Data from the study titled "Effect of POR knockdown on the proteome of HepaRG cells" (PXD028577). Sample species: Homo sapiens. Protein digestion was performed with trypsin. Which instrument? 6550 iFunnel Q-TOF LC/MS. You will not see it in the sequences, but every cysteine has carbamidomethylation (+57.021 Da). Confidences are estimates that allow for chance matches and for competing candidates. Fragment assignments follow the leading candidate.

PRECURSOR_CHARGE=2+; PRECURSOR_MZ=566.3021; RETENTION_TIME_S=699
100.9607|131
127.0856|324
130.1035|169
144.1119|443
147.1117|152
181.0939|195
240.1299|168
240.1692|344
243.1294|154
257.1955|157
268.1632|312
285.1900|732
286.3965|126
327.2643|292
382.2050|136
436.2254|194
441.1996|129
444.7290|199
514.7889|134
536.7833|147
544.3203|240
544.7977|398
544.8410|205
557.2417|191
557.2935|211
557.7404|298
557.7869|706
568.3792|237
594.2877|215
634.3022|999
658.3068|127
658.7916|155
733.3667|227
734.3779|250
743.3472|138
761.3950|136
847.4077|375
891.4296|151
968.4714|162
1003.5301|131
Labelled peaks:
ion	m/z
y(1)	147.1117
y(5)	634.3022
y(6)	733.3667
y(7)	847.4077
b(2)	285.1900
b(2)-NH3	268.1632
b(3)-NH3	382.2050
a(1)	144.1119
a(2)	257.1955
prec-H2O^2+	557.2935
prec-NH3^2+	557.7869
Potential peptides:
#1 K[Carbamyl]LNVTEQEK (fairly high)
Modified residues: carbamylation on K1
Elemental formula: C47H82N14O18
Precursor error: -3.1 ppm
Share of listed intensity explained: 44%
Protein match: Alpha-enolase (ENO1, P06733)
Protein's organism: Homo sapiens
Order taken from the database: K1-L2, T5-E8